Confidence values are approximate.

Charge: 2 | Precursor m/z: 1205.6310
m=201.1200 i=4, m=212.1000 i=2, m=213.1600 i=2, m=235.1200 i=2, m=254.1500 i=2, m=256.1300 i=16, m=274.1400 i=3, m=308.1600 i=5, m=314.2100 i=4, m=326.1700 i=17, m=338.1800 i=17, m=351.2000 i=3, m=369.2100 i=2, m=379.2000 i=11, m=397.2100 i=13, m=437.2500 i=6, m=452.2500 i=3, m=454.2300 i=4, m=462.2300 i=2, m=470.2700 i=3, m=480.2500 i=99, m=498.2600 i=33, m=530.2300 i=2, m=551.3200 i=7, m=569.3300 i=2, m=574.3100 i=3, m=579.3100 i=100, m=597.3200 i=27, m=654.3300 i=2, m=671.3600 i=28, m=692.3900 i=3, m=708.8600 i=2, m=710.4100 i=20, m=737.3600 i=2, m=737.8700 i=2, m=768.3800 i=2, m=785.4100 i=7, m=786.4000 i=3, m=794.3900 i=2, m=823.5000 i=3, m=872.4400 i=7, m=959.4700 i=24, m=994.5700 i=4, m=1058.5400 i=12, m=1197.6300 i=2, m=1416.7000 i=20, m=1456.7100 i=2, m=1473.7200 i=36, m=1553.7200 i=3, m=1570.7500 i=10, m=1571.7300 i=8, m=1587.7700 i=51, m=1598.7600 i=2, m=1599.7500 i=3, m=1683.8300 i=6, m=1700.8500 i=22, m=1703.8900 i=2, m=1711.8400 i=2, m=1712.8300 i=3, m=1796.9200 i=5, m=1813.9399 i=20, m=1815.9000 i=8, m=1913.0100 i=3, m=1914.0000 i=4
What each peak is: internal VL (213.1600), internal PH (235.1200), internal TAT-H2O (256.1300), internal TAT (274.1400), b3-H2O (308.1600), internal TVL (314.2100), b3 (326.1700), y2 (338.1800), b4-H2O (379.2000), b4 (397.2100), y3 (437.2500), b5-H2O (480.2500), b5 (498.2600), a6 (569.3300), y4 (574.3100), b6-H2O (579.3100), b6 (597.3200), y5-NH3 (654.3300), y5 (671.3600), b7-H2O (692.3900), y12²⁺ (708.8600), b7 (710.4100), y13²⁺ (737.3600), y6-NH3 (768.3800), y6 (785.4100), y14²⁺ (794.3900), b8 (823.5000), y7 (872.4400), y8 (959.4700), b10 (994.5700), y9 (1058.5400), y12 (1416.7000), y13-NH3 (1456.7100), y13 (1473.7200), y14-NH3 (1570.7500), y14 (1587.7700), y15-NH3 (1683.8300), y15 (1700.8500), y16-NH3 (1796.9200), y16 (1813.9399), y17 (1913.0100), y17 iso1 (1914.0000)
Peptide candidates:
1) (-17.03)-QITATVLINGPNFVSSNPHVYR, confident
Formula: C109H168N30O32; Intensity explained: 90%; Bond coverage: 16 of 21; Protein: Bile acid-CoA:amino acid N-acyltransferase (Baat, Q63276); Residues: 250-271; Species: Rattus norvegicus

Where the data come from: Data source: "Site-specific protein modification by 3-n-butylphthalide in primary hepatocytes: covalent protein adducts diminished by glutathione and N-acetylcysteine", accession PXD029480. The sample comes from Rattus norvegicus. The proteins had been digested by trypsin. Instrument for these spectra: Q Exactive HF-X.